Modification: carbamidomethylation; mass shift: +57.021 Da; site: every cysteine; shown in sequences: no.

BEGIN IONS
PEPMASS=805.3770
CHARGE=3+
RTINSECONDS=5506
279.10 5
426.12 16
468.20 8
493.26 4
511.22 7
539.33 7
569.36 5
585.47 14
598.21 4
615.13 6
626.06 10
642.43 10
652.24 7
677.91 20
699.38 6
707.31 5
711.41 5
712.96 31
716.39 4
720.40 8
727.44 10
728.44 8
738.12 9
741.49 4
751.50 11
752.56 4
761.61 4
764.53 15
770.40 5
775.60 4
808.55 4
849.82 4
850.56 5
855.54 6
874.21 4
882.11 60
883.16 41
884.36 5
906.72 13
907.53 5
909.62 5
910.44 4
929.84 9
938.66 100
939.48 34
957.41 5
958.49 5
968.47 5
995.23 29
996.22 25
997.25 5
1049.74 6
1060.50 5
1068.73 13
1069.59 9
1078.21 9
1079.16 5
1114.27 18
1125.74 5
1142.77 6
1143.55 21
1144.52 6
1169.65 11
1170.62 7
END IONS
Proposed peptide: YDFIIM[Oxidation]NFANPDMVGHTGDLK, 0.99
Mods: oxidation on M6
Formula: C108H160N26O33S2
Precursor error: +0.4 ppm
Protein's organism: Mesomycoplasma hyopneumoniae
Observed mass: 2413.109 Da
Peak identities: 279.10: b2; 426.12: b3; 539.33: b4; 585.47: y11++; 626.06: y17+++; 642.43: y12++; 677.91: y13++; 712.96: y19+++; 727.44: y7; 751.50: y14++; 882.11: y16++; 938.66: y17++; 957.41: y9; 995.23: y18++; 1060.50: b8; 1068.73: y19++; 1078.21: b19++; 1169.65: y11; 1170.62: y11 13C

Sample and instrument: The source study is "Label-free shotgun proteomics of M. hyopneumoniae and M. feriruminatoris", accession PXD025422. The study covers Mesomycoplasma hyopneumoniae 232 and Mycoplasma feriruminatoris. The sample: strain: 232; material: cells; medium: Hayflick medium without glucose with 0.5% sodium pyruvate; time: 48 h growth. For digestion, trypsin was used. Setup: LTQ Orbitrap Velos, CID. Expect fragment mass errors of up to 0.5 m/z.